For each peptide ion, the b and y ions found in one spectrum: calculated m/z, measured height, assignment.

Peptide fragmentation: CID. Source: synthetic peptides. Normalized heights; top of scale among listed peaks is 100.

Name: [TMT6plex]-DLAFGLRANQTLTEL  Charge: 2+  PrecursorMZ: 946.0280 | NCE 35
345.197, 10 = b1
458.281, 9 = b2
501.800, 2 = b7^2
523.285, 1 = y9^2
529.318, 11 = b3
594.340, 2 = b9^2
658.370, 6 = b10^2
676.387, 5 = b4
708.893, 21 = b11^2
733.408, 8 = b5
765.435, 27 = b12^2
773.933, 1 = y14^2
815.959, 36 = b13^2
818.425, 2 = y7
846.492, 6 = b6
880.481, 100 = b14^2
889.463, 28 = y8
1002.593, 4 = b7
1045.564, 5 = y9
1073.630, 2 = b8
1158.648, 1 = y10
1187.673, 4 = b9
1215.669, 11 = y11
1315.732, 5 = b10
1362.738, 9 = y12
1416.780, 4 = b11
1433.775, 10 = y13
1529.864, 3 = b12
1546.859, 10 = y14
1630.911, 1 = b13

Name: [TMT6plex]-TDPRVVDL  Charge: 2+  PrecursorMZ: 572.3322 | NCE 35
445.266, 8 = y4
446.245, 100 = b2
506.785, 8 = b7^2
698.420, 95 = y6
699.399, 33 = b4

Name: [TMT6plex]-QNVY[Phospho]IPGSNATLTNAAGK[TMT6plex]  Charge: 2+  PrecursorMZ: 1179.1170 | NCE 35
358.229, 3 = b1
376.276, 4 = y1
433.297, 8 = y2
472.272, 9 = b2
504.334, 6 = y3
571.340, 15 = b3
575.371, 6 = y4
689.414, 8 = y5
772.436, 2 = y14^2
790.462, 15 = y6
814.370, 33 = b4
903.546, 10 = y7
927.454, 71 = b5
1004.594, 9 = y8
1024.507, 2 = b6
1075.631, 9 = y9
1081.528, 5 = b7
1189.674, 4 = y10
1276.706, 6 = y11
1282.603, 4 = b9
1333.727, 4 = y12
1353.640, 5 = b10
1430.780, 100 = y13
1543.864, 11 = y14
1567.772, 2 = b12
1782.863, 2 = b14
1786.894, 6 = y15
1853.900, 2 = b15
1885.962, 3 = y16
1924.937, 5 = b16
1981.958, 3 = b17
2000.005, 2 = y17

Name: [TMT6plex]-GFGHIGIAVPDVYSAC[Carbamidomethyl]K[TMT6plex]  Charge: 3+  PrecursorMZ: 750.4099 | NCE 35
314.674, 6 = b4^2
371.216, 5 = b5^2
376.276, 4 = y1
399.727, 22 = b6^2
456.269, 15 = b7^2
478.757, 1 = y6^2
491.787, 100 = b8^2
536.306, 12 = y2
541.321, 90 = b9^2
584.797, 32 = y8^2
589.848, 2 = b10^2
607.344, 8 = y3
628.340, 8 = b4
634.331, 6 = y9^2
647.361, 8 = b11^2
669.850, 1 = y10^2
694.376, 15 = y4
696.896, 23 = b12^2
741.424, 3 = b5
778.427, 13 = b13^2
798.446, 1 = b6
821.943, 6 = b14^2
857.439, 19 = y5
911.530, 2 = b7
937.477, 4 = b16^2
956.507, 3 = y6
982.567, 4 = b8
1071.534, 2 = y7
1081.636, 18 = b9
1168.587, 47 = y8
1267.655, 2 = y9
1338.693, 1 = y10

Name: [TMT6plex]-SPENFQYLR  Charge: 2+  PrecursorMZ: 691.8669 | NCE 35
288.203, 3 = y2
290.166, 1 = y4^2
317.202, 36 = b1
451.266, 4 = y3
533.769, 4 = y8^2
543.298, 24 = b3
579.325, 5 = y4
657.341, 26 = b4
726.393, 8 = y5
804.409, 16 = b5
840.436, 33 = y6
932.468, 38 = b6
969.479, 5 = y7
1066.532, 100 = y8
1095.531, 25 = b7
1208.615, 21 = b8

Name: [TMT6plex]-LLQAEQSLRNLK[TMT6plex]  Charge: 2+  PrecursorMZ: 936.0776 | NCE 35
343.254, 16 = b1
376.276, 26 = y1
456.338, 10 = b2
489.360, 5 = y2
544.343, 9 = y7^2
584.397, 16 = b3
603.403, 8 = y3
608.864, 1 = y8^2
634.880, 9 = b9^2
644.383, 4 = y9^2
655.434, 11 = b4
691.901, 6 = b10^2
708.412, 3 = y10^2
748.443, 5 = b11^2
759.504, 7 = y4
764.954, 7 = y11^2
784.477, 23 = b5
872.588, 100 = y5
912.535, 28 = b6
959.620, 14 = y6
999.567, 4 = b7
1087.678, 17 = y7
1112.651, 6 = b8
1216.721, 15 = y8
1268.752, 7 = b9
1287.758, 15 = y9
1382.795, 3 = b10
1415.817, 17 = y10
1495.879, 22 = b11
1528.901, 17 = y11

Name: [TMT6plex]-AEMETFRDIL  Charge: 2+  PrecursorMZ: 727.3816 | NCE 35
301.207, 6 = b1
430.250, 14 = b2
512.760, 5 = y8^2
516.314, 2 = y4
547.779, 17 = b7^2
561.290, 6 = b3
577.282, 15 = y9^2
605.292, 100 = b8^2
661.834, 47 = b9^2
663.382, 5 = y5
690.333, 24 = b4
764.430, 19 = y6
791.381, 12 = b5
893.473, 4 = y7
938.449, 7 = b6
1024.513, 19 = y8
1153.556, 8 = y9

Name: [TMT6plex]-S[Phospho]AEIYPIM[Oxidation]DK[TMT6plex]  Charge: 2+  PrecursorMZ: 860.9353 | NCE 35
376.276, 76 = y1
397.169, 15 = b1
468.206, 4 = b2
491.303, 13 = y2
506.273, 1 = y6^2
597.248, 37 = b3
638.338, 18 = y3
710.332, 91 = b4
751.422, 6 = y4
848.475, 100 = y5
873.396, 80 = b5
970.448, 2 = b6
1011.538, 99 = y6
1083.532, 15 = b7
1124.622, 30 = y7
1230.568, 7 = b8
1253.665, 10 = y8
1324.702, 26 = y9
1345.595, 38 = b9

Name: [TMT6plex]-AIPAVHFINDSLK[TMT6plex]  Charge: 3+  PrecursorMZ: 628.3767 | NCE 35
301.207, 2 = b1
376.276, 17 = y1
409.758, 100 = b6^2
414.291, 8 = b2
483.292, 49 = b7^2
489.360, 12 = y2
533.311, 2 = y7^2
539.834, 18 = b8^2
576.392, 28 = y3
582.381, 11 = b4
596.856, 24 = b9^2
601.840, 9 = y8^2
654.369, 43 = b10^2
681.450, 59 = b5
691.419, 16 = y4
697.885, 13 = b11^2
735.419, 3 = y11^2
754.427, 5 = b12^2
791.961, 1 = y12^2
805.462, 47 = y5
818.509, 9 = b6
918.546, 31 = y6
1065.614, 15 = y7

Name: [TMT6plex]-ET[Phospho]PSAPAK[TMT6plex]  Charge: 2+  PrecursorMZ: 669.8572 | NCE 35
359.213, 4 = b1
376.276, 6 = y1
490.754, 1 = y7^2
540.227, 25 = b2
544.366, 12 = y3
615.403, 7 = y4
637.280, 23 = b3
702.435, 1 = y5
724.312, 2 = b4
795.349, 3 = b5
799.488, 100 = y6
963.439, 2 = b7

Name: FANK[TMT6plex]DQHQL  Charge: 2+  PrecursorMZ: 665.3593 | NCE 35
260.160, 2 = y2
397.219, 6 = y3
499.285, 3 = y6^2
525.278, 8 = y4
535.783, 21 = b7^2
556.307, 10 = y7^2
591.825, 13 = y8^2
599.812, 100 = b8^2
640.305, 2 = y5
690.414, 4 = b4
805.441, 35 = b5
933.499, 14 = b6
1070.558, 11 = b7

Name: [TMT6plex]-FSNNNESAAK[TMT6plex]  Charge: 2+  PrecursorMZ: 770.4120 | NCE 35
376.276, 66 = y1
377.239, 59 = b1
447.313, 51 = y2
464.271, 24 = b2
481.759, 2 = y7^2
518.350, 31 = y3
578.314, 24 = b3
605.382, 100 = y4
692.357, 53 = b4
734.425, 32 = y5
806.399, 31 = b5
848.468, 39 = y6
935.442, 70 = b6
962.510, 29 = y7
1022.474, 31 = b7
1076.553, 41 = y8
1093.511, 43 = b8
1163.585, 87 = y9
1164.548, 88 = b9

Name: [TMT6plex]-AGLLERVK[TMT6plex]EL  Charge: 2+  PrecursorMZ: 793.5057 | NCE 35
301.207, 4 = b1
358.229, 5 = b2
437.290, 4 = y5^2
471.313, 9 = b3
558.353, 1 = y7^2
584.397, 7 = b4
614.895, 2 = y8^2
618.402, 9 = y3
643.406, 4 = y9^2
663.437, 27 = b8^2
713.440, 37 = b5
717.471, 9 = y4
727.958, 100 = b9^2
869.541, 6 = b6
873.572, 21 = y5
968.609, 5 = b7
1002.615, 6 = y6
1115.699, 8 = y7
1228.783, 2 = y8
1285.804, 8 = y9